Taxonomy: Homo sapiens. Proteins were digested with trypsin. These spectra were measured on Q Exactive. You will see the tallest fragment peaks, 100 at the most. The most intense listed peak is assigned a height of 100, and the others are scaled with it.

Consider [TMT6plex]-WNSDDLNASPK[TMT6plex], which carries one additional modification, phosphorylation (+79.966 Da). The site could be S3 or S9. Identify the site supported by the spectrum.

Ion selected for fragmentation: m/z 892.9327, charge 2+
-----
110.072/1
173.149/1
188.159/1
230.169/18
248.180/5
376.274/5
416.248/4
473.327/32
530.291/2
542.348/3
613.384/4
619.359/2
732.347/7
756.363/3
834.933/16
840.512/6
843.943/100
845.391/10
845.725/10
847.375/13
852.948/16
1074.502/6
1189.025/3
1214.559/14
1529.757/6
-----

With the modification on S9 there is a fit to b4 at 732.347, b5 at 847.375 and b7 at 1074.502; with it on S3 there is not. [TMT6plex]-WNSDDLNAS[Phospho]PK[TMT6plex], with S9 as the site.

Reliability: 0.99
Assignments: p-H3PO4^2 at 843.943, y2 at 473.327, intact tag at 230.169, b9-H3PO4 at 1214.559, b5 at 847.375, b4 at 732.347, b7 at 1074.502, y6-H3PO4 at 840.512, y1 at 376.274, y4-H3PO4 at 613.384, b1 at 416.248, y3-H3PO4 at 542.348, b2 at 530.291